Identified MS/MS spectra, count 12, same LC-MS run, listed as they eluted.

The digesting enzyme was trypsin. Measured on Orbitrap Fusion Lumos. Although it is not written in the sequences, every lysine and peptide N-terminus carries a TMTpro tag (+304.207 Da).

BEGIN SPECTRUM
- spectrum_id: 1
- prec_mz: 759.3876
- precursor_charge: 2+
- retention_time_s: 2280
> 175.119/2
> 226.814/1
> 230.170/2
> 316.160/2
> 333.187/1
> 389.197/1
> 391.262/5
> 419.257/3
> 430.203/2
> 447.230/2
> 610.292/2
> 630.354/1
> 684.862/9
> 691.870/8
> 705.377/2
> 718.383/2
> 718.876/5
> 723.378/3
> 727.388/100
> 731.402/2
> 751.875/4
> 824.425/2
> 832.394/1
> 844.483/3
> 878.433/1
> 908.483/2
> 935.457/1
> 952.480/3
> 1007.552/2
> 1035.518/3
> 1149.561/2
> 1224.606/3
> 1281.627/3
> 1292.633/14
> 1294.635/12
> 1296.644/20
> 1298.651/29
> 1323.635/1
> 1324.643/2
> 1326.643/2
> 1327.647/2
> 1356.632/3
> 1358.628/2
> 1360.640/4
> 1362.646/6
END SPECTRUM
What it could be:
1. NM[Oxidation]QTLYNTGR - 0.90
Backbone bonds with an ion: 8 of 9 | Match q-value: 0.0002 | Observed mass: 1516.761 Da
Fragment matches:
175.119 → y1
316.160 → y3-NH3
333.187 → y3
391.262 → a1
419.257 → b1
430.203 → y4-NH3
447.230 → y4
610.292 → y5
630.354 → b3-CH4SO
723.378 → y6
727.388 → parent-CH4SO++
731.402 → b4-CH4SO
824.425 → y7
844.483 → b5-CH4SO
908.483 → b5
935.457 → y8-NH3
952.480 → y8
1007.552 → b6-CH4SO
1035.518 → y9-CH4SO

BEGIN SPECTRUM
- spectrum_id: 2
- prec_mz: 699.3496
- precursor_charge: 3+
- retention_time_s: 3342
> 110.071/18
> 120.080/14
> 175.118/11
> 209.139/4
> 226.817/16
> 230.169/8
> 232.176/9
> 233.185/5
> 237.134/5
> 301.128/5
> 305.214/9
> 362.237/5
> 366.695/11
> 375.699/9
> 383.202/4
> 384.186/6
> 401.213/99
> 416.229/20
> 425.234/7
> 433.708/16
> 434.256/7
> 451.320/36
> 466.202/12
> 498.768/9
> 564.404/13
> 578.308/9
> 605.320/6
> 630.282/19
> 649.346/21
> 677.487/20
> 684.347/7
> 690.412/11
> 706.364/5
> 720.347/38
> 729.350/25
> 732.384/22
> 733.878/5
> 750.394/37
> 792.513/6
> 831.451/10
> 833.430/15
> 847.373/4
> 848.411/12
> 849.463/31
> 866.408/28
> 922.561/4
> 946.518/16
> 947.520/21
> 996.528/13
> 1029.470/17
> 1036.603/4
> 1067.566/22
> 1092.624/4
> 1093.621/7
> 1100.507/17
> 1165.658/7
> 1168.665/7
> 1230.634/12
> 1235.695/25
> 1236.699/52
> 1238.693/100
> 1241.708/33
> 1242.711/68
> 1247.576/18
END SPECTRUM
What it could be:
1. ESGATVFAYHVNDPER - 0.99
Backbone bonds with an ion: 12 of 15 | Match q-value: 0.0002 | Observed mass: 2095.027 Da
Fragment matches:
110.071 → Imm-H
120.080 → Imm-F
175.118 → y1
209.139 → HV-CO internal
237.134 → HV internal
301.128 → YH internal
305.214 → intact tag
383.202 → y3-H2O
384.186 → y3-NH3
401.213 → y3
433.708 → y7++
434.256 → b1
466.202 → HVND internal
578.308 → b3
630.282 → y5
649.346 → b4
684.347 → b10++
729.350 → y6
732.384 → b5-H2O
733.878 → b11++
750.394 → b5
831.451 → b6-H2O
848.411 → b13++
849.463 → b6
866.408 → y7
996.528 → b7
1029.470 → y8
1067.566 → b8
1100.507 → y9
1230.634 → b9
1247.576 → y10

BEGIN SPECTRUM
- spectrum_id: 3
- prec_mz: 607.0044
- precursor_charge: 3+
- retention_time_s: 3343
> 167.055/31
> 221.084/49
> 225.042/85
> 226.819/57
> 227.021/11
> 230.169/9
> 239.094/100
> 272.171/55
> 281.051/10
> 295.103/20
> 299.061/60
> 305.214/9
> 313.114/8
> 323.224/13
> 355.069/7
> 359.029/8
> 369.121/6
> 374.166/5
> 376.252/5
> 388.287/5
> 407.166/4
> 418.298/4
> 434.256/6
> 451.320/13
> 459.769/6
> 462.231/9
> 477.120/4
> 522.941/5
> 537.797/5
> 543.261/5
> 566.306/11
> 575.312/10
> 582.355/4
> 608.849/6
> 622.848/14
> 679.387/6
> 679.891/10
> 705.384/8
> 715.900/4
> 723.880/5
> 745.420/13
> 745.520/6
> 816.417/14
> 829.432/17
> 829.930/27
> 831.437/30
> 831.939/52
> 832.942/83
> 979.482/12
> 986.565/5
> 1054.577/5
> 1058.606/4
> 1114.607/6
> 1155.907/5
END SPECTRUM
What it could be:
1. ERDQLQGILASER - 0.90
Backbone bonds with an ion: 7 of 12 | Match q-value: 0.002 | Observed mass: 1817.991 Da
Fragment matches:
305.214 → intact tag
374.166 → y3-NH3
434.256 → b1
462.231 → y4
537.797 → b6++
566.306 → b7++
575.312 → y5
622.848 → b8++
679.387 → b9++
679.891 → b9++ iso1
705.384 → b3
745.420 → y7
816.417 → b4-NH3
986.565 → y9
1114.607 → y10

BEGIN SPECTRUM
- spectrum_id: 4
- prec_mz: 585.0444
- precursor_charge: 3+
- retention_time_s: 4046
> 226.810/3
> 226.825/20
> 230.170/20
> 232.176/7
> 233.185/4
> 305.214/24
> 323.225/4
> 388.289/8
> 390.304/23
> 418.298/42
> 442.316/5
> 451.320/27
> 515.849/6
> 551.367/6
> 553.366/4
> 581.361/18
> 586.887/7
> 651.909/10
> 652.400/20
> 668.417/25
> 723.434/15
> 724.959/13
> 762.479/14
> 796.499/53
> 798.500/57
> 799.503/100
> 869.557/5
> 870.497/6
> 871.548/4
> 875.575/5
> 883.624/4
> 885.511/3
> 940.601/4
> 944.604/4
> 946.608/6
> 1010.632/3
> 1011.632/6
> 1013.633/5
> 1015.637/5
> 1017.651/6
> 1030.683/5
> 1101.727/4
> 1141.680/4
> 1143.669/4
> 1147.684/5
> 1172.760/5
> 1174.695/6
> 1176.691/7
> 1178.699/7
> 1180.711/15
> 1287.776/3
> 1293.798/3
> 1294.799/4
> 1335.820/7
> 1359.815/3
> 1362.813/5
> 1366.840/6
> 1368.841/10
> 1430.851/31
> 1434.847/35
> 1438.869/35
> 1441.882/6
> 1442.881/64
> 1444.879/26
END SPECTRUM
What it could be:
1. IYAAFKK - 0.99
Backbone bonds with an ion: 6 of 6 | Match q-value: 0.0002 | Observed mass: 1752.111 Da
Fragment matches:
305.214 → intact tag
390.304 → a1
418.298 → b1
442.316 → y2++
451.320 → y1
515.849 → y3++
551.367 → y4++
553.366 → a2
581.361 → b2
586.887 → y5++
651.909 → b6++
652.400 → b3
668.417 → y6++
723.434 → b4
870.497 → b5
883.624 → y2
1030.683 → y3
1101.727 → y4
1172.760 → y5
1335.820 → y6

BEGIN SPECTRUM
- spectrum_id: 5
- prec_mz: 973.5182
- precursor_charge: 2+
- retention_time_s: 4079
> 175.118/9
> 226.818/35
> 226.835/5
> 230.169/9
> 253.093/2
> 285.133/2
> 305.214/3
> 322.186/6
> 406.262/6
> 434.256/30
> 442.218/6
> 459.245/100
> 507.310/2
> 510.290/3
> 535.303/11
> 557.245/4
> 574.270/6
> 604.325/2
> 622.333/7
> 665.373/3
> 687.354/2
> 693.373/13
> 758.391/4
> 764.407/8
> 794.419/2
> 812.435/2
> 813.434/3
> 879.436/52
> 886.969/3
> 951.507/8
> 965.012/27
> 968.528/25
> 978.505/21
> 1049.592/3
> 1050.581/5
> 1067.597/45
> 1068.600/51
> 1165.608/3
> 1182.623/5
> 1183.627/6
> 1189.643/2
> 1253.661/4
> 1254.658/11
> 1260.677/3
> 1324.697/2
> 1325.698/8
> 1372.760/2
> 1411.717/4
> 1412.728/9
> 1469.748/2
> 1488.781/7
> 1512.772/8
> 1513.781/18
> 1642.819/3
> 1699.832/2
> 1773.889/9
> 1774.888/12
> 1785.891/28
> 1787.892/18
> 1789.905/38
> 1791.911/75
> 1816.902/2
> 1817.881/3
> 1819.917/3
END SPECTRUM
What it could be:
1. ETSAADVPLAIDHFR - 0.99
Backbone bonds with an ion: 13 of 14 | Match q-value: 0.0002 | Observed mass: 1945.022 Da
Fragment matches:
175.118 → y1
253.093 → DH internal
285.133 → HF internal
305.214 → intact tag
322.186 → y2
406.262 → a1
434.256 → b1
442.218 → y3-NH3
459.245 → y3
507.310 → a2
510.290 → PLAID internal
535.303 → b2
557.245 → y4-NH3
574.270 → y4
604.325 → b3-H2O
622.333 → b3
665.373 → a4
687.354 → y5
693.373 → b4
758.391 → y6
764.407 → b5
879.436 → b6
951.507 → y8-NH3
968.528 → y8
978.505 → b7
1049.592 → y9-H2O
1067.597 → y9
1068.600 → y9 iso1
1182.623 → y10
1183.627 → y10 iso1
1253.661 → y11
1324.697 → y12
1372.760 → b11
1411.717 → y13
1512.772 → y14

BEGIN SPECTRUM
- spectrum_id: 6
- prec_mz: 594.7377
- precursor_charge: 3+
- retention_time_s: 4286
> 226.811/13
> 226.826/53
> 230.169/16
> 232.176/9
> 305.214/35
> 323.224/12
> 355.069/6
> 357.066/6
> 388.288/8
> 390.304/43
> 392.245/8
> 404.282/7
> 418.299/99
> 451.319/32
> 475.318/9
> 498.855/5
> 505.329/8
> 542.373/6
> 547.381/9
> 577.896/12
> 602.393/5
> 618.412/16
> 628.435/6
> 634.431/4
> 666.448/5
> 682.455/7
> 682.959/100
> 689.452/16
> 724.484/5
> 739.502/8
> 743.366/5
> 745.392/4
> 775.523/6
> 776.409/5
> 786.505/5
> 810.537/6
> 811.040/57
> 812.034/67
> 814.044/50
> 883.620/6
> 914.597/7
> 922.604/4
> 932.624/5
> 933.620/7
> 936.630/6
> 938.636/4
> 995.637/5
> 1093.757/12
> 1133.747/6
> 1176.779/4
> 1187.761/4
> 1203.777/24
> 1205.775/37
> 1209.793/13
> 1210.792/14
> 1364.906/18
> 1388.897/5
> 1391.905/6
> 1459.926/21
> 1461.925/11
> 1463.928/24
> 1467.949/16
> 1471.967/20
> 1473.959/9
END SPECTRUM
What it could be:
1. IPLASLKK - 0.99
Backbone bonds with an ion: 7 of 7 | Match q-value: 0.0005 | Observed mass: 1781.191 Da
Fragment matches:
305.214 → intact tag
390.304 → a1
418.299 → b1
451.319 → y1
498.855 → y3++
542.373 → y4++
577.896 → y5++
628.435 → b3
634.431 → y6++
666.448 → b7++
682.959 → y7++
786.505 → b5
883.620 → y2
914.597 → PLASLK internal
1364.906 → y7

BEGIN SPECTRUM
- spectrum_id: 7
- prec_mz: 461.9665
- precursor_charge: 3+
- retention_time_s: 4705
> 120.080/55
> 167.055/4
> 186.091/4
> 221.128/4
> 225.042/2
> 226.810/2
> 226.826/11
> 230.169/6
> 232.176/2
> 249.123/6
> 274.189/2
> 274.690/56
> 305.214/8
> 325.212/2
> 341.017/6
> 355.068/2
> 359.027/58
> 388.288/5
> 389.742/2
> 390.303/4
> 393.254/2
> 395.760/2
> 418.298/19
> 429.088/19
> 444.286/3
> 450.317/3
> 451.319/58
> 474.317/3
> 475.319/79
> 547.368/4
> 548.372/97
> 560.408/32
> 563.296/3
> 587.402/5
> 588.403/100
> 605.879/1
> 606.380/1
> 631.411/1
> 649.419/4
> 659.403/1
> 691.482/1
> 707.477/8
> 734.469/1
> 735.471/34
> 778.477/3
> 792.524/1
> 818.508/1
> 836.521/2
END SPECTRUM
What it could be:
1. LGIFTPK - 0.99
Backbone bonds with an ion: 6 of 6 | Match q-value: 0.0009 | Observed mass: 1382.878 Da
Fragment matches:
120.080 → Imm-F
221.128 → FT-CO internal
249.123 → FT internal
274.690 → y2++
305.214 → intact tag
325.212 → y3++
389.742 → y4-H2O++
390.303 → a1
418.298 → b1
451.319 → y1
475.319 → b2
548.372 → y2
560.408 → a3
588.403 → b3
631.411 → y3-H2O
649.419 → y3
707.477 → a4
735.471 → b4
778.477 → y4-H2O
818.508 → b5-H2O
836.521 → b5

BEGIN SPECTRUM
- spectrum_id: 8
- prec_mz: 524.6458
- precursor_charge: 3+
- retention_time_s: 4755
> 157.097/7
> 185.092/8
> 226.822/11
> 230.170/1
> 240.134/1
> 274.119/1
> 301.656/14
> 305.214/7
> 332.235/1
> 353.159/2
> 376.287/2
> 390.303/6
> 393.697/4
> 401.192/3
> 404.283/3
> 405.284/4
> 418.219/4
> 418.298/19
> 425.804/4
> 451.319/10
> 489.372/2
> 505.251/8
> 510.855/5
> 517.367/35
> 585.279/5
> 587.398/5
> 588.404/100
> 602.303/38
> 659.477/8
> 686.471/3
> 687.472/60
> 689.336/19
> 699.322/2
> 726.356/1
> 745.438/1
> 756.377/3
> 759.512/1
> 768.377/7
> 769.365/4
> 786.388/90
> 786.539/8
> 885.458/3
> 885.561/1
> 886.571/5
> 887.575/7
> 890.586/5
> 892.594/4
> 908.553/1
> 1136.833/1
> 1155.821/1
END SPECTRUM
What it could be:
1. LVAVVPSPSWGR - 0.99
Backbone bonds with an ion: 9 of 11 | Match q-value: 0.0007 | Observed mass: 1570.916 Da
Fragment matches:
157.097 → PS-CO internal
185.092 → PS internal
274.119 → SW internal
301.656 → y5++
305.214 → intact tag
390.303 → a1
393.697 → y7++
401.192 → y3-NH3
418.219 → y3
418.298 → b1
489.372 → a2
505.251 → y4
517.367 → b2
585.279 → y5-NH3
588.404 → b3
602.303 → y5
659.477 → a4
687.472 → b4
689.336 → y6
768.377 → y7-H2O
769.365 → y7-NH3
786.388 → y7
786.539 → b5
885.458 → y8

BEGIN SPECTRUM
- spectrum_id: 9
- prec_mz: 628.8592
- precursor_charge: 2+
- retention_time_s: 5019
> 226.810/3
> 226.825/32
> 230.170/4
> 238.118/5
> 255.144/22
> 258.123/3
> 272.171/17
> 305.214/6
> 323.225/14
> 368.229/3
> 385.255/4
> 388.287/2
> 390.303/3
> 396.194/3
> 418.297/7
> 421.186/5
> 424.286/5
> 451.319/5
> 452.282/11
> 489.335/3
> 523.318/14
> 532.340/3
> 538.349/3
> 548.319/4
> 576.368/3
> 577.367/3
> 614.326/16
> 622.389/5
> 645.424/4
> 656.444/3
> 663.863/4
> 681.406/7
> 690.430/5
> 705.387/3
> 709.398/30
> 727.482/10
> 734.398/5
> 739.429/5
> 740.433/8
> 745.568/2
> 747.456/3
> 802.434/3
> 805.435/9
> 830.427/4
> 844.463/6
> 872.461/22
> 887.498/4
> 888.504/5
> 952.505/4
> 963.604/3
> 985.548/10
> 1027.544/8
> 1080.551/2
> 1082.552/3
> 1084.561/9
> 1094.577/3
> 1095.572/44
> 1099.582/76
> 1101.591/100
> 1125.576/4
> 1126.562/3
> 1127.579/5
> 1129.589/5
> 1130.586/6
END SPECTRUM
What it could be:
1. FAWYLPR - 0.99
Backbone bonds with an ion: 5 of 6 | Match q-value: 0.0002 | Observed mass: 1255.704 Da
Fragment matches:
255.144 → y2-NH3
272.171 → y2
305.214 → intact tag
368.229 → y3-NH3
385.255 → y3
421.186 → AWY internal
424.286 → a1
452.282 → b1
523.318 → b2
548.319 → y4
681.406 → a3
709.398 → b3
734.398 → y5
805.435 → y6
844.463 → a4
872.461 → b4
985.548 → b5

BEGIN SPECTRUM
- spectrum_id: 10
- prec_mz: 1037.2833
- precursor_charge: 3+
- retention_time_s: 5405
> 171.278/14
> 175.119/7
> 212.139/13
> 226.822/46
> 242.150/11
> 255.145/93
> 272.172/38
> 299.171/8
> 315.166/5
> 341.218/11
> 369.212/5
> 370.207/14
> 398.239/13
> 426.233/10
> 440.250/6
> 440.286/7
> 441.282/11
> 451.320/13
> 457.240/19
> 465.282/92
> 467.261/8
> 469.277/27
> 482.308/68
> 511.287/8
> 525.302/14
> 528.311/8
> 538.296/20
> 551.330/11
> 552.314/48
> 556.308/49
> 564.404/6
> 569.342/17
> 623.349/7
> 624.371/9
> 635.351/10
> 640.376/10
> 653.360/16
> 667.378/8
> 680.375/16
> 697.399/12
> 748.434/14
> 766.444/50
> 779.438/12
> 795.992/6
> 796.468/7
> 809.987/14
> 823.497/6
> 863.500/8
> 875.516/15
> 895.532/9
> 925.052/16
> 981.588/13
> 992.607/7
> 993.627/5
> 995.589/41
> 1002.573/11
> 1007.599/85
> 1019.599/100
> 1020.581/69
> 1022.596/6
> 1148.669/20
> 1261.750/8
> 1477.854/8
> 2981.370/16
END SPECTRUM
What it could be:
1. VLVNDKGGNLMVLPLDQMLK - 0.90
Backbone bonds with an ion: 7 of 19 | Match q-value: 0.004 | Observed mass: 3108.828 Da
Fragment matches:
451.320 → y1
564.404 → y2
809.987 → b10++
823.497 → y4
875.516 → b11++
925.052 → b12++
981.588 → b13++
1148.669 → y7
1261.750 → y8

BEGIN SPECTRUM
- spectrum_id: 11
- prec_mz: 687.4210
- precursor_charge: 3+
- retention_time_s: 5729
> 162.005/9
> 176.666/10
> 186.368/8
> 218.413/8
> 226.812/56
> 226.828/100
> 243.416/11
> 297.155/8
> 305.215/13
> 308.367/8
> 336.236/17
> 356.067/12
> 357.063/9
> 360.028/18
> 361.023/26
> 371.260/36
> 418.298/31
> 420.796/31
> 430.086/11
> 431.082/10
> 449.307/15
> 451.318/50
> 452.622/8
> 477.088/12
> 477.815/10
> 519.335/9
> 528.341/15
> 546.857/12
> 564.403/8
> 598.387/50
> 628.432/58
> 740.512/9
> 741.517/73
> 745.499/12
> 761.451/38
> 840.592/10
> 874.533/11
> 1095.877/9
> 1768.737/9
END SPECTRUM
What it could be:
1. IPLLVGGTMLYFK - 0.99
Backbone bonds with an ion: 8 of 12 | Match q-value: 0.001 | Observed mass: 2059.241 Da
Fragment matches:
305.215 → intact tag
418.298 → b1
451.318 → y1
598.387 → y2
628.432 → b3
741.517 → b4
761.451 → y3
840.592 → b5
874.533 → y4

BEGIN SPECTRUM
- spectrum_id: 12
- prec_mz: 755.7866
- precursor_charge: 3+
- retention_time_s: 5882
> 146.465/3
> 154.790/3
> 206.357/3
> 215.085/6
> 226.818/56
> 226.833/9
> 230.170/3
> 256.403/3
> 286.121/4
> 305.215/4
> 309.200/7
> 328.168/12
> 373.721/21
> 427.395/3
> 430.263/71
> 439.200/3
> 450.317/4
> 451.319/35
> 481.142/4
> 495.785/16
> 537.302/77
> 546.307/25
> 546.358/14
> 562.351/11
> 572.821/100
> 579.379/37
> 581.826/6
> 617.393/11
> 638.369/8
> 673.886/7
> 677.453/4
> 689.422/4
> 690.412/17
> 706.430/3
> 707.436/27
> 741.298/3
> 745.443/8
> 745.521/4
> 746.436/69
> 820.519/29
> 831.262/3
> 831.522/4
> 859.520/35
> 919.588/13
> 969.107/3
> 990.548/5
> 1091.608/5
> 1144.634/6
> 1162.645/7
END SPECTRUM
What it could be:
1. AGIAEIMTALAVLQQK - 0.99
Backbone bonds with an ion: 11 of 15 | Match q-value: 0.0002 | Observed mass: 2264.338 Da
Fragment matches:
305.215 → intact tag
451.319 → y1
546.358 → b3
562.351 → y2-NH3
579.379 → y2
617.393 → b4
689.422 → y3-H2O
690.412 → y3-NH3
707.436 → y3
746.436 → b5
820.519 → y4
831.522 → a6
859.520 → b6
919.588 → y5
1091.608 → b8
1144.634 → b9-H2O
1162.645 → b9